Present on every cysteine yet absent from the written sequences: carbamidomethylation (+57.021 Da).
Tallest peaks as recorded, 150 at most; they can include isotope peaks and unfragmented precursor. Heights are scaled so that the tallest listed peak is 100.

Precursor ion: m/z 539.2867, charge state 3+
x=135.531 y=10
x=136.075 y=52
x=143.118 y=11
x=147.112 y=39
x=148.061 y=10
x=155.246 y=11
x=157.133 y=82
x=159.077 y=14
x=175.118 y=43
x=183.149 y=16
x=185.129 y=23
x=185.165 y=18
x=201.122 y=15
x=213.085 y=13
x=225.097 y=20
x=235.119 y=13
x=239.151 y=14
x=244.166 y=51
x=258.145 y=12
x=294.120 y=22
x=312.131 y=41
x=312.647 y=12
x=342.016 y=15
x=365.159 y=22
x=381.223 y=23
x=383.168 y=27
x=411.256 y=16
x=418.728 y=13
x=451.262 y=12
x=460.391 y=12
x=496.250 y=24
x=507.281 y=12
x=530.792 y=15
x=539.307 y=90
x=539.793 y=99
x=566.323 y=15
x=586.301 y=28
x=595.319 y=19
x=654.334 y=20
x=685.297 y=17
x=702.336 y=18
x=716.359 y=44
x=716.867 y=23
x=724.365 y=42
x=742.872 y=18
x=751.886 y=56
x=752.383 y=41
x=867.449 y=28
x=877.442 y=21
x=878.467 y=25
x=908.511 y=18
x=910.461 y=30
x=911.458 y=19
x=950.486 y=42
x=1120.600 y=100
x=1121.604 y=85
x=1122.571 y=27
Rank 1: LASSHPISVEVDHPK [almost certain]
Molecular formula: C71H114N20O23
Monoisotopic mass: 1614.8366 Da
Precursor error: +1.1 ppm
Matched intensity: 52%
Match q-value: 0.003
Precursor neutral mass: 1614.838 Da
Assigned peaks: [(147.112, "y1"), (157.133, "a2"), (159.077, "int AS"), (185.129, "b2"), (201.122, "int IS"), (225.097, "int SH"), (235.119, "int HP"), (244.166, "y2"), (294.120, "int SSH-H2O"), (312.131, "int SSH"), (381.223, "y3"), (383.168, "int ASSH"), (496.250, "b5"), (595.319, "y5"), (716.359, "y13++"), (716.867, "y13++ isotope"), (724.365, "y6"), (742.872, "y14-H2O++"), (751.886, "y14++"), (752.383, "y14++ isotope"), (910.461, "y8"), (911.458, "y8 isotope"), (1120.600, "b11"), (1121.604, "b11 isotope")]

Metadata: The protein sample was treated with trypsin for digestion. Tandem mass spectra were obtained on Orbitrap Fusion Lumos.